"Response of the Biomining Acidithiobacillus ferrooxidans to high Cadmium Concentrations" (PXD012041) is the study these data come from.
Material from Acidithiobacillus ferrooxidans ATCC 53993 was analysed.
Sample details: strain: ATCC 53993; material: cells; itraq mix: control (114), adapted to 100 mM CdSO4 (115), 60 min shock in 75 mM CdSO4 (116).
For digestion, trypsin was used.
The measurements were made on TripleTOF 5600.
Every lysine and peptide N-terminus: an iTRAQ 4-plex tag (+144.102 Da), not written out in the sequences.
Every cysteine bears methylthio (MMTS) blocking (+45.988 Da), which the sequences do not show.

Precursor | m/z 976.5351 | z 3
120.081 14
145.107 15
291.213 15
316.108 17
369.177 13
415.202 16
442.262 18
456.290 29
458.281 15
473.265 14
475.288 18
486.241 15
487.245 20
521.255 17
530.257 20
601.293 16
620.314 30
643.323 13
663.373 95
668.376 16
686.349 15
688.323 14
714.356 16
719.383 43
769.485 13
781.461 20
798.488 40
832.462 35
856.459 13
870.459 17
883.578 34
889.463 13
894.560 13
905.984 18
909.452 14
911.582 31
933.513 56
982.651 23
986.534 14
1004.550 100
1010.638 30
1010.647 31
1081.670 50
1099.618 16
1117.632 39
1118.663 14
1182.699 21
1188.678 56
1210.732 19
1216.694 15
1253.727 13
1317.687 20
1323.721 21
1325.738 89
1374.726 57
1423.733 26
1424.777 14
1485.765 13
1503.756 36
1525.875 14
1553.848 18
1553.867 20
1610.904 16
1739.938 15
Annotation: 145.107 (tag ion), 456.290 (b7++), 521.255 (y4), 620.314 (y5), 663.373 (b11++), 668.376 (b5-NH3), 719.383 (y6), 781.461 (b6-NH3), 798.488 (b6), 832.462 (y7), 870.459 (b15++), 883.578 (a7), 894.560 (b7-NH3), 905.984 (b16++), 911.582 (b7), 933.513 (y8), 982.651 (a8), 986.534 (y9-H2O), 1004.550 (y9), 1010.647 (b8), 1081.670 (b9), 1099.618 (y10-H2O), 1117.632 (y10), 1188.678 (y11), 1210.732 (b10), 1317.687 (y12), 1325.738 (b11), 1374.726 (y13), 1485.765 (y14-H2O), 1503.756 (y14), 1553.867 (b13), 1610.904 (b14), 1739.938 (b15)
ID: SSRPLLIVAEDVEGEALATLVVNTMR
Reliability: 0.99
Calculated mass: 2926.5919 Da; Precursor mass error: -2.9 ppm; Cleavages seen: 17 of 25; Protein match: Chaperonin GroEL (groEL, B5EN19); Organism: Acidithiobacillus ferrooxidans; Observed mass: 2926.583 Da